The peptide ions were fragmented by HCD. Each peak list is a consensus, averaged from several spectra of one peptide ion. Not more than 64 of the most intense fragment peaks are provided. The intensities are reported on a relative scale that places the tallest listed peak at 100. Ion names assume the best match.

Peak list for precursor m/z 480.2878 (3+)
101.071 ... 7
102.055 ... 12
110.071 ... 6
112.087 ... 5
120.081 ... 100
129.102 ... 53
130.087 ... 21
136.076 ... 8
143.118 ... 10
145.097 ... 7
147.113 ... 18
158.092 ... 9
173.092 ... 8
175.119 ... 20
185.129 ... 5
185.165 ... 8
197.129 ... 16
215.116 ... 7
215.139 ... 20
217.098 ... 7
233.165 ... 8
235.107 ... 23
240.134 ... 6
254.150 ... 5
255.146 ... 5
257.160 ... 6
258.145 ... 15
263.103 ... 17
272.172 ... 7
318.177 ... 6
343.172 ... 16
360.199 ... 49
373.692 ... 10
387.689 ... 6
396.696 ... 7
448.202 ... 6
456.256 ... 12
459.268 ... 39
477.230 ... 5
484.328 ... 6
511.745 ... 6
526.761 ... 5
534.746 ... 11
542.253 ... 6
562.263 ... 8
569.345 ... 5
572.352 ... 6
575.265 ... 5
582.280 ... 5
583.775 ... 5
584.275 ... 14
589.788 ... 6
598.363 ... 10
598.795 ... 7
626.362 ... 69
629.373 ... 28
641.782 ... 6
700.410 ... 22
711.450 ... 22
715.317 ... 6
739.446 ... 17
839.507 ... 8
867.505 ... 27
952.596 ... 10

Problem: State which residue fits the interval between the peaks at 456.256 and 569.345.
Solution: Delta = 113.089; match: leucine or isoleucine (L/I) (residue mass 113.084).

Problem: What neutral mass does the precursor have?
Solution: 1437.842 Da, found by subtracting 1.00728 from the m/z and multiplying the difference by 3.

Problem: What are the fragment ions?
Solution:
* 102.06 = imm(E)
* 112.09 = imm(R-NH3)
* 158.09 = y(1)-NH3
* 175.12 = y(1)
* 215.12 = y(2)-NH3
* 343.17 = b(3)
* 360.20 = y(4)
* 456.26 = b(4)
* 459.27 = y(5)
* 569.35 = b(5)
* 572.35 = y(6)
* 598.36 = a(6)
* 626.36 = b(6)
* 629.37 = y(7)
* 700.41 = y(8)
* 711.45 = a(7)
* 739.45 = b(7)
* 839.51 = a(9)
* 867.51 = b(9)

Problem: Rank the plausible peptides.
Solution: RGEILGIAGLVGAGR, 99%

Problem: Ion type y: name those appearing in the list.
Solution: y1, y4, y5, y6, y7 and y8.

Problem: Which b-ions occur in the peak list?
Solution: b3, b4, b5, b6, b7 and b9.